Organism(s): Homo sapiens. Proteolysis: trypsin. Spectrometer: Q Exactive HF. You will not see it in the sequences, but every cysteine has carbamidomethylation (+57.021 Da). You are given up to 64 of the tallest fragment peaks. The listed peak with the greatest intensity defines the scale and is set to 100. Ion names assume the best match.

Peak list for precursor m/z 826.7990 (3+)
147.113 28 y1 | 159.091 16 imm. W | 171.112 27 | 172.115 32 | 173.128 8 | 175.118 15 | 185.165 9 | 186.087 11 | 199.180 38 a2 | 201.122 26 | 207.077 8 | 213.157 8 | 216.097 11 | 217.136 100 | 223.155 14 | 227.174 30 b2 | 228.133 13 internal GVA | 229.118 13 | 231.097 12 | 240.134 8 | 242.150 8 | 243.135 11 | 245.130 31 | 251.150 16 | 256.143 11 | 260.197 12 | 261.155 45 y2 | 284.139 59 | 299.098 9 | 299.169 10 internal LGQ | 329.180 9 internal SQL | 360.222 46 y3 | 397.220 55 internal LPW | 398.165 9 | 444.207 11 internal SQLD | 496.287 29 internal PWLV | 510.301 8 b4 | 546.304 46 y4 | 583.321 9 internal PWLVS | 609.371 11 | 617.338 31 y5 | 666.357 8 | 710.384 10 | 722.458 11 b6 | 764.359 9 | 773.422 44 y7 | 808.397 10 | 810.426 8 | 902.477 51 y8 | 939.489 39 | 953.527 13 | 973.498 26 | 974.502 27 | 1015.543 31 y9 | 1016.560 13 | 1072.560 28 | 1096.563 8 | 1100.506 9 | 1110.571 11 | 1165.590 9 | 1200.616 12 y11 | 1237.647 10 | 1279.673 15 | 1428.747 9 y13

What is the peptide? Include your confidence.
1. ILPWLVSQLDLGQLEGVAWVNK (confidence 99%)

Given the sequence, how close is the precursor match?
Theoretical m/z 826.7967; mass error +2.8 ppm.

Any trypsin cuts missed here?
None.

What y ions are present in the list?
y1, y2, y3, y4, y5, y7, y8, y9, y11 and y13.

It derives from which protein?
Interferon regulatory factor 3 (IRF3, Q14653), residues 8 to 29.